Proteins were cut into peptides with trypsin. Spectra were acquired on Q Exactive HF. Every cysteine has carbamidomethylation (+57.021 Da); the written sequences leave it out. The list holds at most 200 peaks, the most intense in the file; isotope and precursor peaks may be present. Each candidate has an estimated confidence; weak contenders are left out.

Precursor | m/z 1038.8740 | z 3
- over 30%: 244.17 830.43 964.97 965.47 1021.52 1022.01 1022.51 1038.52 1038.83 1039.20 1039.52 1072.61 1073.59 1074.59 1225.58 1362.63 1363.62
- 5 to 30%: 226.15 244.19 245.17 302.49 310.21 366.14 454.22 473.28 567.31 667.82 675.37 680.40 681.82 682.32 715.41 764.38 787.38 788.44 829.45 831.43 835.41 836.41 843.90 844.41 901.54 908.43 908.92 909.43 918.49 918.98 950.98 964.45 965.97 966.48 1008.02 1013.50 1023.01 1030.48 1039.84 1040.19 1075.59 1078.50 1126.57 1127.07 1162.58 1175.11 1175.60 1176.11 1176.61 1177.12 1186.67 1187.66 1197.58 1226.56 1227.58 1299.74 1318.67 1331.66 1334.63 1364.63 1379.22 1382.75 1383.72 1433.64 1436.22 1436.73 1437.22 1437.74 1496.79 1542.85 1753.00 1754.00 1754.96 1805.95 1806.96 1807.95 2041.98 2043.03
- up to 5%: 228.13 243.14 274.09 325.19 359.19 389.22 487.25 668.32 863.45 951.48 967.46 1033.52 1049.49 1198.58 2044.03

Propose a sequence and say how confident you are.
#1 FRVVSMDENFHPLNELIPLVYIQ[+0.9840]DPK 0.90

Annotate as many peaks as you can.
244.17 = y2; 359.19 = y3; 764.38 = y6; 863.45 = y7; 1073.59 = y9; 1186.67 = y10; 1299.74 = y11; 1542.85 = y13; 1753.00 = y15; 835.41 = b7; 964.45 = b8; 1078.50 = b9; 1225.58 = b10; 1362.63 = b11; 681.82 = b11++; 843.90 = b14++; 908.43 = b15++; 964.97 = b16++; 2041.98 = b17; 1021.52 = b17++; 1126.57 = b19++; 1436.22 = b24++; 226.15 = y2-H2O; 1197.58 = a10; 1334.63 = a11; 228.13 = internal LN; 243.14 = internal EL; 310.21 = internal PLV; 473.28 = internal PLVY; 567.31 = internal PLNEL; 680.40 = internal PLNELI; 715.41 = internal PLVYIQ[+0.9840]; 245.17 = y2 isotope; 682.32 = b11++ isotope; 836.41 = b7 isotope; 965.47 = b16++ isotope; 965.97 = b16++ 2nd isotope; 1074.59 = y9 isotope; 1075.59 = y9 2nd isotope; 1187.66 = y10 isotope; 1198.58 = a10 isotope; 1363.62 = b11 isotope; 1364.63 = b11 2nd isotope; 1436.73 = b24++ isotope; 1437.22 = b24++ 2nd isotope; 1437.74 = b24++ 3rd isotope; 1754.00 = y15 isotope

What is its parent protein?
Alpha-2-macroglobulin (A2M, P01023), residues 146 to 171.